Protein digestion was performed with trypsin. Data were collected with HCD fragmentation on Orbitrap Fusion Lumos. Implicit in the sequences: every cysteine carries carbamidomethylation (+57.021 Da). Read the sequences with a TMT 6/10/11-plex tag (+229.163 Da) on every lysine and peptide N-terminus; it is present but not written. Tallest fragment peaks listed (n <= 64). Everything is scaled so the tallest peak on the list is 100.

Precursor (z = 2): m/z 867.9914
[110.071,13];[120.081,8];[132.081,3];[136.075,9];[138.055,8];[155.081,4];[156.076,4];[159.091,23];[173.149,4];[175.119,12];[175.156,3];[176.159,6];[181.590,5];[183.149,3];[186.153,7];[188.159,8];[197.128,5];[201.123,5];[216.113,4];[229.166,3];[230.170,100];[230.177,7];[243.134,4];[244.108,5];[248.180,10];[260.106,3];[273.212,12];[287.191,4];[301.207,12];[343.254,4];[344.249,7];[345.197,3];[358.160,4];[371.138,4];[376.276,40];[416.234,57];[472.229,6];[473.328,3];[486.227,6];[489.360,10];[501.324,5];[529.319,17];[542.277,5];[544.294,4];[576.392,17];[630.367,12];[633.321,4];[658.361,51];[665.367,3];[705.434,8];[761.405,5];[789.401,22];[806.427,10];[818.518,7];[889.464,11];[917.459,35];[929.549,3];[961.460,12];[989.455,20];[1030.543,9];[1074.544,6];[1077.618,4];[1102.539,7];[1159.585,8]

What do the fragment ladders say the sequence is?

Precursor m/z 867.9914, charge 2+, neutral mass 1733.968 Da.

Starting from water plus a proton (19.018), the y series reads from the C-terminus:
y1 376.276: +357.258 = K(+229.16)
y2 489.360: +113.084 = L/I
y3 576.392: +87.032 = S
y4 705.434: +129.042 = E
y5 818.518: +113.084 = L/I
y7 1077.618: +259.100 = possibly C(+57.02) + V, or M + Q
Last y -> MH+ (whole peptide): 657.36 = a gap that this step does not resolve

In the b series, reading runs from the N-terminus and begins at a proton (1.007):
b1 301.207: +300.200 = A with the terminal +229.16
b2 416.234: +115.027 = D
b3 529.319: +113.085 = L/I
b4 658.361: +129.042 = E
b5 789.401: +131.040 = M
b6 917.459: +128.058 = Q
b7 1030.543: +113.084 = L/I
b8 1159.585: +129.042 = E
From the final b ion to the full peptide (MH+, water subtracted): 557.38 = a gap that this step does not resolve

The peptide ADLEMQIESLK is the match, with a theoretical mass of 1733.964 Da. Telling L from I takes more than these masses.

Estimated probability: 99%
Peak labels:
y1+ 376.276
y2+ 489.360
y3+ 576.392
y4+ 705.434
y5+ 818.518
y7+ 1077.618
b1+ 301.207
b2+ 416.234
b3+ 529.319
b4+ 658.361
b5+ 789.401
b6+ 917.459
b7+ 1030.543
b8+ 1159.585
y6-NH3+ 929.549
a1+ 273.212
a3+ 501.324
a4+ 630.367
a5+ 761.405
a6+ 889.464
internal SL 201.123
internal LE 243.134
internal MQ 260.106
internal DLE 358.160
cleaved tag 230.170